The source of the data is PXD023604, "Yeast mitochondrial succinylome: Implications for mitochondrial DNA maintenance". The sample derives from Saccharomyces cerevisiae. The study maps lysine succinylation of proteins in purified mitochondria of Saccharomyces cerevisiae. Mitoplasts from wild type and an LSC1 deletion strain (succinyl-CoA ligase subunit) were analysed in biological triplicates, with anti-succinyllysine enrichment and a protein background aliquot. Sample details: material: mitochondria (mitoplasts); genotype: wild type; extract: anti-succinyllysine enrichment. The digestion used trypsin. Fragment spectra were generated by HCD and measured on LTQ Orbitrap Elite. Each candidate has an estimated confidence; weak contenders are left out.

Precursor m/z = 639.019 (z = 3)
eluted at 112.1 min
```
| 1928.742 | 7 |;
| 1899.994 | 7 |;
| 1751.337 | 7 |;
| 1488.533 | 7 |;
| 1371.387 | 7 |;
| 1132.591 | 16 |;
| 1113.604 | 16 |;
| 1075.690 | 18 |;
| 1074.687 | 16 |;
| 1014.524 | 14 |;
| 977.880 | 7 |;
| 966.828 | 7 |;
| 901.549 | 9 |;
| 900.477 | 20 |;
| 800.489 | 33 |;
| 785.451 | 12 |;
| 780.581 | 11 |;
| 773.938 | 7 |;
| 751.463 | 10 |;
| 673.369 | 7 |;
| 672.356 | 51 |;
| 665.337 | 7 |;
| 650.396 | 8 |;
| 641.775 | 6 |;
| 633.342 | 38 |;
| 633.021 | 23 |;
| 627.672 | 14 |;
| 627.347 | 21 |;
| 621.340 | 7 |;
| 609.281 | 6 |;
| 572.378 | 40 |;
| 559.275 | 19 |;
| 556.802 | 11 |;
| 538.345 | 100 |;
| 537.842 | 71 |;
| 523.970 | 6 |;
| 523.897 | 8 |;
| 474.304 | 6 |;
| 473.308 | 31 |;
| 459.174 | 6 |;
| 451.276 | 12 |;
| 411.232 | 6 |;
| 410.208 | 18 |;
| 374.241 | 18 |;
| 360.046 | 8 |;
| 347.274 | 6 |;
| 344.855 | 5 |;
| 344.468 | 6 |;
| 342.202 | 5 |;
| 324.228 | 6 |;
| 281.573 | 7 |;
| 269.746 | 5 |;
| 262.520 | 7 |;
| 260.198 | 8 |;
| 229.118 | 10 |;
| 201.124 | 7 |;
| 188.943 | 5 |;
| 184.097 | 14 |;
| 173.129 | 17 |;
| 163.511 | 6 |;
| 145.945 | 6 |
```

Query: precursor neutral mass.
Taking the proton mass 1.00728 off the m/z and then multiplying by 3 gives 1914.035 Da.

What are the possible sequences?
  KDSIDIIDNTK(succ)VVNIK (99%)

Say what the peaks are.
y2: 260.198
IDI internal: 342.202
y3: 374.241
y7++: 451.276
y4: 473.308
y9-H2O++: 556.802
b5: 559.275
y5: 572.378
p-H2O+++: 633.021
p-NH3+++: 633.342
b6: 672.356
b7: 785.451
y6: 800.489
b8: 900.477
y7: 901.549
b9: 1014.524
y9-NH3: 1113.604

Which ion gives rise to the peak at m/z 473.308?
The m/z 473.308 peak is y4, meaning the last 4 residues (VNIK), charge 1+.